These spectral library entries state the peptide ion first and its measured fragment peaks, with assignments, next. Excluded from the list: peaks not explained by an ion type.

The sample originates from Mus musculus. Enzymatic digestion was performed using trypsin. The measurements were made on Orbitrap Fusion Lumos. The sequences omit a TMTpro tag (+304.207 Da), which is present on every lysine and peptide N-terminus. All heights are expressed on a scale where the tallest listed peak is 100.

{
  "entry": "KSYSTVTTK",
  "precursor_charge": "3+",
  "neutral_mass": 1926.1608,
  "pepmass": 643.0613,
  "m_z": [305.214,412.777,451.320,494.310,537.827,552.367,637.057,653.414,737.517,752.481,853.528,940.560,1147.693,1175.690,1190.668,1274.757,1375.805],
  "relInt": [52,13,88,18,19,48,13,100,21,26,21,31,33,65,19,52,21],
  "assignment": ["tag ion","b2 2+","y1","b3 2+","b4 2+","y2","parent-H2O 3+","y3","b1","y4","y5","y6","a5","b5","y8","b6","b7"]
}
Assignment confidence: secure, 99%

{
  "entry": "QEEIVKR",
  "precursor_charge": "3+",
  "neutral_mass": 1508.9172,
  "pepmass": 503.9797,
  "m_z": [112.087,158.092,175.118,305.214,405.278,433.272,534.319,539.331,562.315,590.393,663.361,689.461,691.357,776.446,804.441,819.572,903.511,948.613,1077.655],
  "relInt": [13,17,100,49,7,88,8,7,41,31,9,14,73,9,38,27,23,28,13],
  "assignment": ["imm. R-NH3","y1-NH3","y1","tag ion","a1","b1","a2","y6 2+","b2","y2-NH3","a3","y3-NH3","b3","a4","b4","y4","b5","y5","y6"]
}
Assignment confidence: secure, 99%

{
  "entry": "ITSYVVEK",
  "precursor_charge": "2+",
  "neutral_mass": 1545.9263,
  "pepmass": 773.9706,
  "m_z": [305.214,418.297,451.319,519.345,606.376,679.430,769.439,778.495,868.509,941.558,1028.594,1096.619],
  "relInt": [40,13,100,32,20,47,40,22,41,18,23,45],
  "assignment": ["tag ion","b1","y1","b2","b3","y3","b4","y4","b5","y5","y6","b7"]
}
Assignment confidence: secure, 98%

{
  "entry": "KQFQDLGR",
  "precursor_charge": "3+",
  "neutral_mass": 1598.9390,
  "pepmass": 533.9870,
  "m_z": [120.080,158.092,175.117,215.113,232.140,305.213,345.223,369.261,460.248,570.853,588.307,684.902,863.434,1255.724],
  "relInt": [9,13,47,10,11,37,100,11,11,14,12,17,15,96],
  "assignment": ["imm. F","y1-NH3","y1","y2-NH3","y2","tag ion","y3","b1 2+","y4","b4 2+","y5","b6 2+","y7","b5"]
}
Assignment confidence: secure, 99%

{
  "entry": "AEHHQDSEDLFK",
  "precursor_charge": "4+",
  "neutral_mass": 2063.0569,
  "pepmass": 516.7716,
  "m_z": [110.071,120.080,305.214,390.208,413.529,451.319,451.871,505.293,598.387,614.359,642.352,779.413,907.469,1022.495,1091.516,1109.527,1238.572,1335.587,1353.596,1466.678],
  "relInt": [9,50,8,8,2,86,4,5,47,3,14,7,16,18,5,4,8,4,100,8],
  "assignment": ["imm. H","imm. F","tag ion","b4 2+","b8 3+","y1","b9 3+","b2","y2","a3","b3","b4","b5","b6","b7-H2O","b7","b8","b9-H2O","b9","b10"]
}
Assignment confidence: secure, 99%